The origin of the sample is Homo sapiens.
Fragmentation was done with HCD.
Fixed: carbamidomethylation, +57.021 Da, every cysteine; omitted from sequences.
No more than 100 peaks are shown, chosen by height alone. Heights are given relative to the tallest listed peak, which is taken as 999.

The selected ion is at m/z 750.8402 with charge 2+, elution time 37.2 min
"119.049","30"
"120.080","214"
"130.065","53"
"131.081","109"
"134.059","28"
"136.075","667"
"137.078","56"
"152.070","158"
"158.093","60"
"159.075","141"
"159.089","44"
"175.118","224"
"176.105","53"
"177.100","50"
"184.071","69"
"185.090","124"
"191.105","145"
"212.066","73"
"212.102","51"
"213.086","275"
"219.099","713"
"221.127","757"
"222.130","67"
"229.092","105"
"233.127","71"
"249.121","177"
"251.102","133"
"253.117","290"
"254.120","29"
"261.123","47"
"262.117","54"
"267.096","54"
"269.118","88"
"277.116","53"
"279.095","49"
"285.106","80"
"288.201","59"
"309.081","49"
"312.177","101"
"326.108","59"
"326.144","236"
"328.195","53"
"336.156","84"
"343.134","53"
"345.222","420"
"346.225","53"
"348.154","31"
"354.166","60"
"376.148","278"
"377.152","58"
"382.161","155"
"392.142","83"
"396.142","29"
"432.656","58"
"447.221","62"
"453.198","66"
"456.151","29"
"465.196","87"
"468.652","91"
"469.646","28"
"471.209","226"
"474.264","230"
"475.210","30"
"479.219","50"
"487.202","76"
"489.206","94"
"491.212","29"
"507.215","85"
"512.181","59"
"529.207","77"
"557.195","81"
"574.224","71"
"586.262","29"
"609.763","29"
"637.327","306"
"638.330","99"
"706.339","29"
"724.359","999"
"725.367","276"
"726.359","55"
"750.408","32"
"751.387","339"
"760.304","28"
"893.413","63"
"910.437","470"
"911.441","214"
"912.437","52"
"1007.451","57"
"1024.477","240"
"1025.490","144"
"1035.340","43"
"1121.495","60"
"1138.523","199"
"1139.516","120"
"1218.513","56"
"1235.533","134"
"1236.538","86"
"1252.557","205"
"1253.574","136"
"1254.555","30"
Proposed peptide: TFNNNWSYEGLR
Estimated probability: 0.99
Alternative assignments: none in contention
Modified residues: none | Bond coverage: 10 of 11 | Source protein: Fasciculation and elongation protein zeta-1 (FEZ1, Q99689) | Location: 214-225 | Species: Homo sapiens | Observed mass: 1499.666 Da
Explained peaks:
y1	175.118
y2	288.201
y3	345.222
y4	474.264
y5	637.327
y6	724.359
y7	910.437
y8	1024.477
y9	1138.523
y10	1252.557
b2	249.121
y1-NH3	158.093
y3-NH3	328.195
y6-NH3^2+	354.166
y7-NH3	893.413
y8-NH3	1007.451
y9-NH3	1121.495
y10-NH3	1235.533
b5-NH3	574.224
b6-NH3	760.304
a2	221.127
NN internal	229.092
SY internal	251.102
FN internal	262.117
NNN internal	343.134
F immonium	120.080
Y immonium	136.075
W immonium	159.089
Y immonium iso1	137.078
a2 iso1	222.130
y3 iso1	346.225
y5 iso1	638.330
y6 iso1	725.367
y7 iso1	911.441
y7 iso2	912.437
y8 iso1	1025.490
y9 iso1	1139.516
y10-NH3 iso1	1236.538